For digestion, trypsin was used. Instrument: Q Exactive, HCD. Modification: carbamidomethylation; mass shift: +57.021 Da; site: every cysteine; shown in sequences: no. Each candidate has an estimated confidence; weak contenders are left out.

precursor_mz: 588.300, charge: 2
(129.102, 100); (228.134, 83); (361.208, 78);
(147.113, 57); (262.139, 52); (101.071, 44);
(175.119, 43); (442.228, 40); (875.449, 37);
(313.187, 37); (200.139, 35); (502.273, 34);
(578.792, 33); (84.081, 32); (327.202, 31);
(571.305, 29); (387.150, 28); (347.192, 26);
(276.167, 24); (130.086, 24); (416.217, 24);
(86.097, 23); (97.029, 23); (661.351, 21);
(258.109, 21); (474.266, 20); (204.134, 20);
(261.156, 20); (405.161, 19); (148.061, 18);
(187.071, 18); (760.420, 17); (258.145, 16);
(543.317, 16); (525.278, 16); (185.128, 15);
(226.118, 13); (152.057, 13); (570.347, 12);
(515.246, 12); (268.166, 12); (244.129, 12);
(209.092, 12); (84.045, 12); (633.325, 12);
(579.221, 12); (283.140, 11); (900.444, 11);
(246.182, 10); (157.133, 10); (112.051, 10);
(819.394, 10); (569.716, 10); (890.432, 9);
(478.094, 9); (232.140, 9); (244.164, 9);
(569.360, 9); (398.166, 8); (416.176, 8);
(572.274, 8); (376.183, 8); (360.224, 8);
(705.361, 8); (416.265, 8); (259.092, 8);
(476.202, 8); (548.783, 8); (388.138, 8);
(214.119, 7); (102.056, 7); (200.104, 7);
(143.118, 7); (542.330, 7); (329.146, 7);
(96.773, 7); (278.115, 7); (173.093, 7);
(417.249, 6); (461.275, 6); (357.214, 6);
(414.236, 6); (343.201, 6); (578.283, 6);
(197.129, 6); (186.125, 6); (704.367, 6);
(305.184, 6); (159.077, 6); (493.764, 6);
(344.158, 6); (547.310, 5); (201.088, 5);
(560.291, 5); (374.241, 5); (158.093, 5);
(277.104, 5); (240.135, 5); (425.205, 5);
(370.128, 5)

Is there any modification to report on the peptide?
No, there is none to report.

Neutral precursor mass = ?
1174.585 Da, from (m/z − 1.00728) × 2.

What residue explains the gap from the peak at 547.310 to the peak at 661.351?
The observed gap, 114.041, agrees with the residue mass of asparagine (N), 114.043.

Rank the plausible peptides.
GDKDVNTVAEK (99%)

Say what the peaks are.
Imm-E-H2O: 84.045
Imm-K-NH3: 84.081
Imm-E: 102.056
y1-H2O: 129.102
y1-NH3: 130.086
y1: 147.113
y2-H2O: 258.145
b3-H2O: 283.140
y3: 347.192
b4-H2O: 398.166
b4: 416.176
y9-NH3++: 493.764
y9++: 502.273
b5: 515.246
y5: 547.310
y6: 661.351
y7: 760.420
y8: 875.449
b9: 900.444

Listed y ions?
y1, y3, y5, y6, y7, y8 and y9.